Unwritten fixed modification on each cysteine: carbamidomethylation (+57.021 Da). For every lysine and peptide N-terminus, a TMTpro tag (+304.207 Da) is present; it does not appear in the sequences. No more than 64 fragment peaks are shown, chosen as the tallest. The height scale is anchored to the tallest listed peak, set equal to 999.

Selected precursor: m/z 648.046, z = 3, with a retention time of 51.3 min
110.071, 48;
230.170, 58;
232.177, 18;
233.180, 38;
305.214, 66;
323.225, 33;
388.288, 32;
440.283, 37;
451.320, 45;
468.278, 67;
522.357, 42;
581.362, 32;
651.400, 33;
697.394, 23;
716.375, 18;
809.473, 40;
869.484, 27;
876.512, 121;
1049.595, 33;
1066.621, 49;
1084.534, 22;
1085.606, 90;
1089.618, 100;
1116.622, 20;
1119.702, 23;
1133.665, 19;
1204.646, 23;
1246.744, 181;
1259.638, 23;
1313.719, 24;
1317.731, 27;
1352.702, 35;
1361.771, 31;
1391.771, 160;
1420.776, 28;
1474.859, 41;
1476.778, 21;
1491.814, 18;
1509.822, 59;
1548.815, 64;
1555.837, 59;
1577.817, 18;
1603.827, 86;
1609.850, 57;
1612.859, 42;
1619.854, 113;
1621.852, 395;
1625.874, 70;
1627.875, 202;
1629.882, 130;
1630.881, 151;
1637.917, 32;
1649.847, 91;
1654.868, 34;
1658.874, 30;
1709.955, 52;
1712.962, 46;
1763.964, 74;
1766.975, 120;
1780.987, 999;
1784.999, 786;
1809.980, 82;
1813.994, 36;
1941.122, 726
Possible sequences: {"YIDITRPQEAK": "highly likely, 90%"}
Elemental formula: C75[13C]14H146N18[15N]4O25
Calculated mass: 1941.1181 Da
Intensity explained: 14%
Backbone bonds with an ion: 8 of 10
Protein: Reticulon-1 (Rtn1, Q64548)
Position in protein: 194-204
Protein's organism: Rattus norvegicus
Measured neutral mass: 1941.116 Da
Marked peaks:
1246.744: y8
876.512: y5
468.278: b1
305.214: tag ion
1066.621: b6
451.320: y1
522.357: y2
1474.859: y10
809.473: b4
440.283: a1
651.400: y3
1049.595: b6-NH3
581.362: b2
1361.771: y9
1420.776: b9
1133.665: y7
1491.814: b10

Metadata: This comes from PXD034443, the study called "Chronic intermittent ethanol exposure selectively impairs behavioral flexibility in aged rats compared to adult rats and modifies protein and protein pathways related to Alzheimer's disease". Source organism: Rattus norvegicus. Experimental condition: material: hippocampus; time: aged (70 weeks old at start); tmt mix: ethanol gavage and water gavage rats; fraction: 8. The peptides result from digestion with trypsin. Acquired on Q Exactive HF.